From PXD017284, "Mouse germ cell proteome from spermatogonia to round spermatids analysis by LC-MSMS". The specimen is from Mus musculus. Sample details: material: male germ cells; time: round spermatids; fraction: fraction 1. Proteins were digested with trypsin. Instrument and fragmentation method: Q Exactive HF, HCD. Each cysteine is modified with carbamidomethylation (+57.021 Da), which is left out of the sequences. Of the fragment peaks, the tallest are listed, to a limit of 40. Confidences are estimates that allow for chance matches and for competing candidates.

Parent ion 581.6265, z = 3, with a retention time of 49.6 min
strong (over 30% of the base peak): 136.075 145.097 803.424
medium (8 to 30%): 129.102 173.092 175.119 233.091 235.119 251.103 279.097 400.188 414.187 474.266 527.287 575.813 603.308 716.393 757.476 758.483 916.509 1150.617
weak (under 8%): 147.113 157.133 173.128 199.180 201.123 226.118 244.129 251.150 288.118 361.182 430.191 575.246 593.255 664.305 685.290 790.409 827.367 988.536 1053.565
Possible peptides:
1. YDDKAPHLSLELADR, 0.99
Modified residues: none
Monoisotopic mass: 1741.8635 Da
Matched intensity: 70%
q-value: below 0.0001
From protein: Dynein light chain Tctex-type 2A1 (Dynlt2a1, A0A0R4J284)
Position in protein: 111-125
Taxon: Mus musculus
Ion assignments:
175.119  y1
361.182  y3
474.266  y4
603.308  y5
716.393  y6
803.424  y7
916.509  y8
1053.565  y9
527.287  y9^2
1150.617  y10
575.813  y10^2
790.409  y14^2
279.097  b2
593.255  b5
827.367  b7
414.187  b7^2
575.246  b5-H2O
251.103  a2
173.128  internal-LS-CO
201.123  internal-LS
235.119  internal-PH
244.129  internal-DK
251.150  internal-HL
430.191  internal-DDKA
136.075  imm Y